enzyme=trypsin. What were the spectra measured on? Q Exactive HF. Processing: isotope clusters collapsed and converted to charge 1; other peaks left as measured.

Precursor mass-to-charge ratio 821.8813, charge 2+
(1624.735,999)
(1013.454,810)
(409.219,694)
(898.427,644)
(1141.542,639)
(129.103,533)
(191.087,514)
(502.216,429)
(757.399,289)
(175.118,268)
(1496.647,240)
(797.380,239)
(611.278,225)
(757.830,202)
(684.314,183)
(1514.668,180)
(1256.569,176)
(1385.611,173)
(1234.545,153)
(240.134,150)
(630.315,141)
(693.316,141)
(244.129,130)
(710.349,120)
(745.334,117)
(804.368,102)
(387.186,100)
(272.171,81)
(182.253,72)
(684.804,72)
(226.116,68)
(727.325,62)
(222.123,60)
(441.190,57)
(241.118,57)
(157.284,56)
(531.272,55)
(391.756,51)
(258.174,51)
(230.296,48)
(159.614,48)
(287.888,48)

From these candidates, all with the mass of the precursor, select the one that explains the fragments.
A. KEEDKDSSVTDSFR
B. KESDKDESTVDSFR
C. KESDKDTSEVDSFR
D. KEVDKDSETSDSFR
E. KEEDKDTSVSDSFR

Candidate E: KEEDKDTSVSDSFR. Ion matches (b and y): 15 for A, 7 for B, 8 for C, 8 for D and 18 for E.

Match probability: 99%
Interpreted peaks:
1013.454 → y9
409.219 → y3
898.427 → y8
1141.542 → y10
502.216 → b4
175.118 → y1
1496.647 → y13-18
797.380 → y7
611.278 → y5
757.830 → y13^2
684.314 → y12-18^2
1514.668 → y13
1256.569 → y11
1385.611 → y12
1234.545 → b11
240.134 → b2-18
630.315 → b5
693.316 → y12^2
244.129 → internal DK
710.349 → y6
745.334 → b6
387.186 → b3
684.804 → y12-17^2
727.325 → b6-18
241.118 → b2-17